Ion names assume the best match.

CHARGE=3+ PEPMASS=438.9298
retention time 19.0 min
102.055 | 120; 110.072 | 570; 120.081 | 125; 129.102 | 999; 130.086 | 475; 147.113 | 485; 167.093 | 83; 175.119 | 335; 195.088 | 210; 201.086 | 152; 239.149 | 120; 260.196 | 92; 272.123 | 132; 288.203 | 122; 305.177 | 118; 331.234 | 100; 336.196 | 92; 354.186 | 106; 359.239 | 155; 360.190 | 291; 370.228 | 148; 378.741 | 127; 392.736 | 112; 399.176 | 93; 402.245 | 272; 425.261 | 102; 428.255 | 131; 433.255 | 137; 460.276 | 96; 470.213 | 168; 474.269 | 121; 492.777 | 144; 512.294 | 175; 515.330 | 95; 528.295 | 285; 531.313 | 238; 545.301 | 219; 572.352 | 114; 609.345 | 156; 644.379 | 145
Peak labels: 147.11 y1; 260.20 y2; 331.23 y3; 460.28 y4; 531.31 y5; 336.20 b5(2+); 392.74 b6(2+); 428.26 b7(2+); 492.78 b8(2+); 528.30 b9(2+); 129.10 y1-H2O; 130.09 y1-NH3; 433.26 precursor-NH3(3+); 272.12 internal-AEA; 102.06 Imm-E
Candidate sequences:
#1 KRKEELAEALK (confidence 99%)
PTMs: none
Theoretical neutral mass: 1313.7667 Da
Precursor mass error: +0.7 ppm
Intensity explained: 46%
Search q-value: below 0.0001
Protein match: DNA replication licensing factor MCM4 (MCM4, P33991)
Residues: 796-806
Precursor neutral mass: 1313.768 Da

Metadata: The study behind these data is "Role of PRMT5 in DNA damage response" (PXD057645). Sample: Homo sapiens. Recorded for this sample: treatment: untreated. Proteins were proteolysed with trypsin. These are HCD spectra acquired on Orbitrap Exploris 240.